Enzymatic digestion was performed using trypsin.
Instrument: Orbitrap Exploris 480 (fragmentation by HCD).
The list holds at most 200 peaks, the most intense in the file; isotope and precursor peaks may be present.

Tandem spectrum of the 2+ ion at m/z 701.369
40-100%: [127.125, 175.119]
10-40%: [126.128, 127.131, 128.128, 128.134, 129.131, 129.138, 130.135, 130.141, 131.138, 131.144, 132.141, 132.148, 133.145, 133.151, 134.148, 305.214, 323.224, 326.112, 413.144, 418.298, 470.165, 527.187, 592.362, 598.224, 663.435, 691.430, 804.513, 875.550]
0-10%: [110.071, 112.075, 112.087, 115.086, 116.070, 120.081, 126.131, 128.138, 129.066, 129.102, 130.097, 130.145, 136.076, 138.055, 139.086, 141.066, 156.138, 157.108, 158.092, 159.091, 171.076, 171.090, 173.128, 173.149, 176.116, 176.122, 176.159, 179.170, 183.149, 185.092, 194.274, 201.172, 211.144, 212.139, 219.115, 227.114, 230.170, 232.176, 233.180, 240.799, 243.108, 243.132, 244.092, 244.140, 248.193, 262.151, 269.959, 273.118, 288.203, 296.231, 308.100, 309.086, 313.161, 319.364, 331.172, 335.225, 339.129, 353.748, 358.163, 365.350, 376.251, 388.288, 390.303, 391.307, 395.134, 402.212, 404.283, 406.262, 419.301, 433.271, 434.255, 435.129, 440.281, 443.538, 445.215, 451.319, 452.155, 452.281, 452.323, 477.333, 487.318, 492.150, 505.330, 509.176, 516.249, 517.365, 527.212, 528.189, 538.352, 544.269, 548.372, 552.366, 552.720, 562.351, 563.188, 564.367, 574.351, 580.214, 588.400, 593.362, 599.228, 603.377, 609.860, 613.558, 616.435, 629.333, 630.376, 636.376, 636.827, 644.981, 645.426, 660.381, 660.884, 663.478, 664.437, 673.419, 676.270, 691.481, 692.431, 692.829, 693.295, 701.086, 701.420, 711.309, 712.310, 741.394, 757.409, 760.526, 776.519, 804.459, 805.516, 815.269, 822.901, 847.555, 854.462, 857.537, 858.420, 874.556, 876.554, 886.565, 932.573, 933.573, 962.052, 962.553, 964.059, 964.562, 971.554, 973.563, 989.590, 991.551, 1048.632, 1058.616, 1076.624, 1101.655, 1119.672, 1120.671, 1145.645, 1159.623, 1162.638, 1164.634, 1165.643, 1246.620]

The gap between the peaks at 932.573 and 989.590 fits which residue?
The gap is 57.017, which matches glycine (G), residue mass 57.021.

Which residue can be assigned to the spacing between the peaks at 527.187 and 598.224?
The observed gap, 71.037, agrees with the residue mass of alanine (A), 71.037.

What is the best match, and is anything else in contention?
1) (+304.21)-ISSVLAGGSC(+47.98)R	fairly confident, 90%

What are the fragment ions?
y1 175.12, y2 326.11, y3 413.14, y4 470.17, y5 527.19, y6 598.22, y7 711.31, b1 418.30, b2 505.33, b3 592.36, b4 691.43, b5 804.51, b6 875.55, b7 932.57, b8 989.59, b9 1076.62, y1-H2O 157.11, y1-NH3 158.09, y2-H2O 308.10, y2-NH3 309.09, y3-H2O 395.13, y4-H2O 452.16, y5-H2O 509.18, y6-H2O 580.21, y7-H2O 693.30, b2-H2O 487.32, b3-H2O 574.35, b4-H2O 673.42, b6-H2O 857.54, b9-H2O 1058.62, a1 390.30, a2 477.33, a3 564.37, a4 663.44, a5 776.52, a6 847.56, a9 1048.63, AG internal 129.07, AGGS internal 273.12, immonium R-NH3 112.09, cleaved tag 305.21, tag reporter 126.13, tag reporter 126.13, tag reporter 127.13, tag reporter 127.13, tag reporter 128.13, tag reporter 128.13, tag reporter 128.14, tag reporter 129.13, tag reporter 129.14, tag reporter 130.14, tag reporter 130.14, tag reporter 130.15, tag reporter 131.14, tag reporter 131.14, tag reporter 132.14, tag reporter 132.15, tag reporter 133.15, tag reporter 133.15, tag reporter 134.15, y1 isotope 176.12, a1 isotope 391.31, b1 isotope 419.30, y5 isotope 528.19, b3 isotope 593.36, y6 isotope 599.23, a4 isotope 664.44, b4 isotope 692.43, y7 isotope 712.31, b5 isotope 805.52, b6 isotope 876.55, b7 isotope 933.57

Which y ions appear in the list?
y1, y2, y3, y4, y5, y6 and y7.

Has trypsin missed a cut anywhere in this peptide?
No missed cleavages.

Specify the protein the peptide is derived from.
Keratin, type I cytoskeletal 14 (KRT14, P02533), residues 31 to 41; it is shared, with other genes numbering 1.